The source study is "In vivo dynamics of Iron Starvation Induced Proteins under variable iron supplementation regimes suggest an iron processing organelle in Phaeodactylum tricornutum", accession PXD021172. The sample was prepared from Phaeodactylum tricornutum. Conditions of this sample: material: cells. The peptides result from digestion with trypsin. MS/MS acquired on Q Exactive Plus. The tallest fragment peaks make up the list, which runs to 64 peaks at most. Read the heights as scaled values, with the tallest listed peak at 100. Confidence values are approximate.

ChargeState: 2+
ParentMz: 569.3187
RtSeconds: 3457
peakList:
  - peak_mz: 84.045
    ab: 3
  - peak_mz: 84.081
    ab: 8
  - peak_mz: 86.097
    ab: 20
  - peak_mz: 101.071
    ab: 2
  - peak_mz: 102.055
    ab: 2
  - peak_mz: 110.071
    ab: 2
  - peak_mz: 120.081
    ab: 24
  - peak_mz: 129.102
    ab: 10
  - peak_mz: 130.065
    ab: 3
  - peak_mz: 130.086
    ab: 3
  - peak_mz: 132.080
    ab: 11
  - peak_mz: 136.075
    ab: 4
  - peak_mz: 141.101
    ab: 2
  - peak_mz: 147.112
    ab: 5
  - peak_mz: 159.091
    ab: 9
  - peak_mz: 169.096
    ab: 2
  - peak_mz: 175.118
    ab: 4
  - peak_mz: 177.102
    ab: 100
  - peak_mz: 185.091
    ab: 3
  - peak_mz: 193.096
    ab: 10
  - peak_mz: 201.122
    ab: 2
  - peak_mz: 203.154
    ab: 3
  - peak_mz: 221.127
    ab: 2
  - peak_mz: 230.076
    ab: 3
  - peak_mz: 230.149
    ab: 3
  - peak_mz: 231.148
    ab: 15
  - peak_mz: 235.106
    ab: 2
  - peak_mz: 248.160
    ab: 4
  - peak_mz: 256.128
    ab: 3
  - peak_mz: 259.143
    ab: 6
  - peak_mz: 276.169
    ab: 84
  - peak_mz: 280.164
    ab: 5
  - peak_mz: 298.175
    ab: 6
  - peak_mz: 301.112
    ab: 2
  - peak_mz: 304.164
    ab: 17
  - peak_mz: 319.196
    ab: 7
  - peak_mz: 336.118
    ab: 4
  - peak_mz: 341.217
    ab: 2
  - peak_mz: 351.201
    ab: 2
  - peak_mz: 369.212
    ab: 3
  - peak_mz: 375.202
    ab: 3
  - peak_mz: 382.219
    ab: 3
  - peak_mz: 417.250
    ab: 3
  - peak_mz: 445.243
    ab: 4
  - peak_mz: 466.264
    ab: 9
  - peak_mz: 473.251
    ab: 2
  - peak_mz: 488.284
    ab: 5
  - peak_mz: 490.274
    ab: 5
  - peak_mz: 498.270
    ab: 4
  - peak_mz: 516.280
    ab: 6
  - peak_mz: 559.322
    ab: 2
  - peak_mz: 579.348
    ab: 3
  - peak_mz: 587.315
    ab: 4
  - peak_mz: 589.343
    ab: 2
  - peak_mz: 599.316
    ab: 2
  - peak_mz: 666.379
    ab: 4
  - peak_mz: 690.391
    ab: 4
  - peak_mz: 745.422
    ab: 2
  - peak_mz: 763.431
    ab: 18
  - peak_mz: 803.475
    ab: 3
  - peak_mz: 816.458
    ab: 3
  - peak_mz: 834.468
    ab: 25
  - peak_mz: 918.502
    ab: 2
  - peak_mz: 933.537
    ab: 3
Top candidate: [+57.0215]-FVAPSLFATK, probability 0.85
Modifications: carbamidomethylation on the N-terminus | Molecular formula: C55H84N12O14 | Monoisotopic mass: 1136.6230 Da | Bonds covered: 9 of 9 | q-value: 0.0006 | Protein: Small ribosomal subunit protein eS1 (PHATRDRAFT_17545, B7FPM3) | Location: 32-41 | Taxon: Phaeodactylum tricornutum | Measured neutral mass: 1136.623 Da | Stretches of unproven order: none
Annotated peaks: 177.102 is a1, 276.169 is a2, 834.468 is y8, 120.081 is imm. F, 86.097 is imm. L/I, 763.431 is y7, 304.164 is b2, 129.102 is y1-H2O, 466.264 is y4, 84.081 is imm. K-NH3, 319.196 is y3, 298.175 is PSL internal, 516.280 is PSLFA internal, 280.164 is PSL-H2O internal, 147.112 is y1, 248.160 is y2, 666.379 is y6, 445.243 is PSLF internal, 579.348 is y5, 369.212 is APSL internal, 256.128 is APS internal, 382.219 is y7++, 185.091 is PS internal, 130.086 is y1-NH3, 375.202 is b3, 816.458 is y8-H2O, 933.537 is y9, 230.149 is y2-H2O, 141.101 is AP-CO internal, 201.122 is SL internal, 745.422 is y7-H2O, 169.096 is AP internal